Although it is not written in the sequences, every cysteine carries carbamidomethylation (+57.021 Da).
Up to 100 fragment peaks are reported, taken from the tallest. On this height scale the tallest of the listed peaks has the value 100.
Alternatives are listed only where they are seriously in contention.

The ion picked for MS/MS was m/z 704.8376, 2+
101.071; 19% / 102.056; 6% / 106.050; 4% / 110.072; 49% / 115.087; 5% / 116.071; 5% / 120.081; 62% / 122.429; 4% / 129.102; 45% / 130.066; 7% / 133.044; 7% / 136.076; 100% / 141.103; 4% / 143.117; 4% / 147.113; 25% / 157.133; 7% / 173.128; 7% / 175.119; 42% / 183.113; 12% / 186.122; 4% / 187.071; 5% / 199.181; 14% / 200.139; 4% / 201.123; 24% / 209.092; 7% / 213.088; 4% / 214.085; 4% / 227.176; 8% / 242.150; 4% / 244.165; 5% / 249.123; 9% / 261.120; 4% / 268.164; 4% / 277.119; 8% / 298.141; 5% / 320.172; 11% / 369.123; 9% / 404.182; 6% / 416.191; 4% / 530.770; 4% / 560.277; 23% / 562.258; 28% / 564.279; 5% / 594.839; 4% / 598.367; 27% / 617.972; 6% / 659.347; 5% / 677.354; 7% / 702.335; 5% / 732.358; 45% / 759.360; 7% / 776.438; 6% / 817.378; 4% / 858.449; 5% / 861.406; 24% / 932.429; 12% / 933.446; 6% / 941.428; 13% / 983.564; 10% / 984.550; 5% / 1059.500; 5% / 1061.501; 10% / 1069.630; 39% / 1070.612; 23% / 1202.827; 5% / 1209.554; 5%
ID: VTFEAEGLGGGTDR
ID confidence: 99%
Chemical formula: C59H93N17O23; Error: -1.7 ppm; Cleavages seen: 5 of 13; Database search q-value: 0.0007; Taxon: Trypanosoma brucei
Assignments:
175.119	y1 +R
562.258	y6
732.358	y8 +GL
861.406	y9 +E
201.123	b2 +VT
183.113	b2-H2O
173.128	a2
102.056	immonium E
120.081	immonium F

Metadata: Derived from Trypanosoma brucei. The sample: material: cells; time: bloodstream form. Protein cleavage by trypsin. Which instrument? Q Exactive. Multiply charged fragments may be listed at their singly charged m/z, since the data were charge-deconvoluted.